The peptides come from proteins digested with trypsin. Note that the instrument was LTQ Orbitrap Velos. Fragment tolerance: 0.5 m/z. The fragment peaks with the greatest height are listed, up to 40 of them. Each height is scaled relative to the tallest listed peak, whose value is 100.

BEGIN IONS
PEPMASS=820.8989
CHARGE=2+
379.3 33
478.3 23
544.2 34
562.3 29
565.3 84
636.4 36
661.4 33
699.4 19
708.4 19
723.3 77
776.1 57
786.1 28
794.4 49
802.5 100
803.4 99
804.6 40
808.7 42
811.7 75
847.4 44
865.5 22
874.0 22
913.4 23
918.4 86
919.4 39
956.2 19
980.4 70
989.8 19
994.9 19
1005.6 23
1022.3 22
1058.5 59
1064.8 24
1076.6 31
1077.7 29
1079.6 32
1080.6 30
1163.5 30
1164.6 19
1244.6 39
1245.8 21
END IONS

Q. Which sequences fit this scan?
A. {"(pyro)-QTYSVVDAASASVFGR": 0.99}

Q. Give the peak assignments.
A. 379.3 -> y3, 478.3 -> y4, 544.2 -> b5-H2O, 562.3 -> b5, 565.3 -> y5, 636.4 -> y6, 661.4 -> b6, 723.3 -> y7, 794.4 -> y8, 811.7 -> prec-H2O++, 847.4 -> b8, 865.5 -> y9, 918.4 -> b9, 919.4 -> b9 isotope, 980.4 -> y10, 1005.6 -> b10, 1058.5 -> b11-H2O, 1076.6 -> b11, 1079.6 -> y11, 1163.5 -> b12, 1164.6 -> b12 isotope, 1244.6 -> b13-H2O, 1245.8 -> b13-H2O isotope

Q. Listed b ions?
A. b5, b6, b8, b9, b10, b11 and b12.

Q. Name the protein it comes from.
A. Peptidyl-prolyl cis-trans isomerase CYP65 (CYP65, Q9FJX0), residues 257 to 272 (other genes whose proteins hold it: 3).

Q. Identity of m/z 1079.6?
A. m/z 1079.6 corresponds to y11, i.e. the last 11 residues (VDAASASVFGR), charge 1+.

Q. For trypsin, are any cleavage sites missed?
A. No, none.